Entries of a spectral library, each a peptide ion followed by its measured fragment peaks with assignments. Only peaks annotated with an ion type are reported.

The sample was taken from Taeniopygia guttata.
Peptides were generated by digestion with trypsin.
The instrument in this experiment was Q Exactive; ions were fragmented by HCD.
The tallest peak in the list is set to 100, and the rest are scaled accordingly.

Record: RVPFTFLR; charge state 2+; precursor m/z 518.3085
72.0814 / 23 (immonium V)
74.0607 / 8 (immonium T)
86.0969 / 100 (immonium L/I)
112.0871 / 25 (immonium R-NH3)
120.0810 / 42 (immonium F)
129.1126 / 2 (a1)
157.1084 / 30 (y1-H2O)
158.0924 / 16 (y1-NH3)
169.1337 / 15 (int. VP-CO)
175.1191 / 90 (y1)
197.1286 / 9 (int. VP)
228.1825 / 16 (a2)
239.1507 / 10 (b2-NH3)
256.1765 / 18 (b2)
271.1764 / 11 (y2-NH3)
288.2022 / 4 (y2)
346.1770 / 3 (int. PFT)
418.2478 / 2 (y3-NH3)
500.2965 / 3 (b4)
509.7966 / 9 (precursor-NH3++)
536.3182 / 5 (y4)
573.3527 / 2 (a5)
583.3350 / 3 (b5-H2O)
601.3470 / 13 (b5)
683.3875 / 4 (y5)
720.4191 / 7 (a6)
748.4156 / 22 (b6)
763.4195 / 4 (y6-NH3)
780.4399 / 44 (y6)
833.5027 / 15 (a7)
861.4978 / 15 (b7)
879.5111 / 18 (y7)
Reliability: 99%

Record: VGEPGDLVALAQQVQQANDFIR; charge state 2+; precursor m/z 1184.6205
175.1191 / 26 (y1)
200.1394 / 8 (int. QV-CO)
228.1347 / 9 (int. QV)
270.1085 / 46 (int. PGD)
288.2029 / 14 (y2)
355.1961 / 16 (a4)
383.1920 / 34 (b4)
399.2231 / 7 (int. DLVA)
435.2710 / 20 (y3)
482.2608 / 41 (int. PGDLV)
537.2284 / 13 (b6-H2O)
550.3004 / 10 (y4)
553.2992 / 19 (int. PGDLVA)
555.2381 / 9 (b6)
640.3314 / 9 (a7)
650.3102 / 8 (b7-H2O)
664.3406 / 22 (y5)
668.3239 / 23 (b7)
735.3773 / 24 (y6)
767.3930 / 25 (b8)
838.4326 / 19 (b9)
863.4349 / 24 (y7)
951.5118 / 13 (b10)
974.4693 / 9 (y8-NH3)
991.4941 / 45 (y8)
1042.0488 / 12 (y19++)
1090.5627 / 37 (y9)
1218.6221 / 39 (y10)
1329.6519 / 13 (y11-NH3)
1346.6801 / 59 (y11)
1400.6882 / 10 (y12-NH3)
1417.7179 / 97 (y12)
1530.8019 / 57 (y13)
1601.8386 / 100 (y14)
1700.9092 / 34 (y15)
1814.0054 / 11 (y16)
Reliability: 99%

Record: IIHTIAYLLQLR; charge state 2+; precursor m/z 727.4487
101.0711 / 5 (immonium Q)
110.0715 / 100 (immonium H)
136.0756 / 9 (immonium Y)
175.1190 / 26 (y1)
199.1804 / 32 (a2)
221.1039 / 7 (int. HT-H2O)
227.1750 / 20 (b2)
239.1135 / 34 (int. HT)
242.1485 / 5 (int. LQ)
251.1499 / 12 (int. IH)
288.2027 / 12 (y2)
334.1853 / 5 (int. IHT-H2O)
346.2233 / 10 (b3-H2O)
352.1982 / 8 (int. IHT)
364.2342 / 39 (b3)
416.2628 / 5 (y3)
447.2719 / 14 (b4-H2O)
465.2809 / 14 (b4)
529.3446 / 8 (y4)
560.3558 / 7 (b5-H2O)
605.3582 / 32 (y10-H2O++)
614.3636 / 19 (y10++)
642.4322 / 8 (y5)
805.4922 / 22 (y6)
876.5302 / 50 (y7)
989.6142 / 46 (y8)
1090.6608 / 60 (y9)
1227.7223 / 13 (y10)
Reliability: 99%